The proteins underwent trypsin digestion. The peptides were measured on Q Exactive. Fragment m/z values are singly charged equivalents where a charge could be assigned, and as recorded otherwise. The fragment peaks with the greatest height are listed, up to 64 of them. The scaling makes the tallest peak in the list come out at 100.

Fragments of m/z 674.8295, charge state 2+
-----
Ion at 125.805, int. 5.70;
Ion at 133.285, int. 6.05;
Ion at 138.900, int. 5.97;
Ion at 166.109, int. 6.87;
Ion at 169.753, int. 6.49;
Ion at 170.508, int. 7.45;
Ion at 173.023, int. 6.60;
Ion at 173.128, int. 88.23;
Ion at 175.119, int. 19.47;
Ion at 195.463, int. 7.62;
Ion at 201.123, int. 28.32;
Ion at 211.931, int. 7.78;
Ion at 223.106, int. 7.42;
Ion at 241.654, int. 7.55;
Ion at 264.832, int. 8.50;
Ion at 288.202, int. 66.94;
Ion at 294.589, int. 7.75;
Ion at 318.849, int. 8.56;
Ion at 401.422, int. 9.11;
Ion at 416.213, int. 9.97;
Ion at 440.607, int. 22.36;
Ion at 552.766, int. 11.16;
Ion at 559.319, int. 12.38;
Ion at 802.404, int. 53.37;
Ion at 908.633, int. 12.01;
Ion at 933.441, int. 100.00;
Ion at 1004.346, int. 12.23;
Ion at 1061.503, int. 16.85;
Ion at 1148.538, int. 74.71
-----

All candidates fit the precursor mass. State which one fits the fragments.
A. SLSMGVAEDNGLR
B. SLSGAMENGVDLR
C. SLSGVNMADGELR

Candidate B: SLSGAMENGVDLR.

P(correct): 99%
Fragment matches:
| m/z | ion |
|---|---|
| 173.128 | a2 |
| 175.119 | y1 |
| 201.123 | b2 |
| 288.202 | y2 |
| 416.213 | b5 |
| 559.319 | y5 |
| 802.404 | y7 |
| 933.441 | y8 |
| 1061.503 | y10 |
| 1148.538 | y11 |